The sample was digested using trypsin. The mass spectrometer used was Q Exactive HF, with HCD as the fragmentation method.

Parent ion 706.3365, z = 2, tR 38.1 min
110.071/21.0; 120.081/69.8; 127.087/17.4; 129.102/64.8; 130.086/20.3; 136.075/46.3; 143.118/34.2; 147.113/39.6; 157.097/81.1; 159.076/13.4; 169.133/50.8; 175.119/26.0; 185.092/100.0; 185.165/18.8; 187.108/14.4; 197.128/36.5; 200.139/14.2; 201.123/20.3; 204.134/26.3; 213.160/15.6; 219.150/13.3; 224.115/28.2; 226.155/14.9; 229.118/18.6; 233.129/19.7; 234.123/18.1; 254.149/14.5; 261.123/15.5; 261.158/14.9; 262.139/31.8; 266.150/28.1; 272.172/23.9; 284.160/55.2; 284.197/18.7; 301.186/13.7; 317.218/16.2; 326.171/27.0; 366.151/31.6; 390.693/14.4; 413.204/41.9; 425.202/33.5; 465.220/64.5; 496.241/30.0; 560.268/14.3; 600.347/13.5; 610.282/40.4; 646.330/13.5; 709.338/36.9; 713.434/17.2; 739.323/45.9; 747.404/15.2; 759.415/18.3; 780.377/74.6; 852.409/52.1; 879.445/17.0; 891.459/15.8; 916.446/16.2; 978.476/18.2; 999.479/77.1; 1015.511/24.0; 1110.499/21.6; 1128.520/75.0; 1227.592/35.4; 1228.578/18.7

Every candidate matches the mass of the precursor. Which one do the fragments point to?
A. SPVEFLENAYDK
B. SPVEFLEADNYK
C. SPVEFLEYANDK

SPVEFLENAYDK, listed as A. Matched b and y ion counts: 15 for A, 11 for B and 12 for C.

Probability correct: 99%
Marked peaks: 147.113: y1 | 262.139: y2 | 425.202: y3 | 496.241: y4 | 610.282: y5 | 739.323: y6 | 852.409: y7 | 999.479: y8 | 1128.520: y9 | 1227.592: y10 | 185.092: b2 | 284.160: b3 | 413.204: b4 | 560.268: b5 | 916.446: b8 | 129.102: y1-H2O | 130.086: y1-NH3 | 1110.499: y9-H2O | 266.150: b3-H2O | 157.097: a2 | 169.133: PV-CO internal | 197.128: PV internal | 201.123: VE-CO internal | 229.118: VE internal | 261.158: FL internal | 326.171: PVE internal | 120.081: imm(F) | 136.075: imm(Y)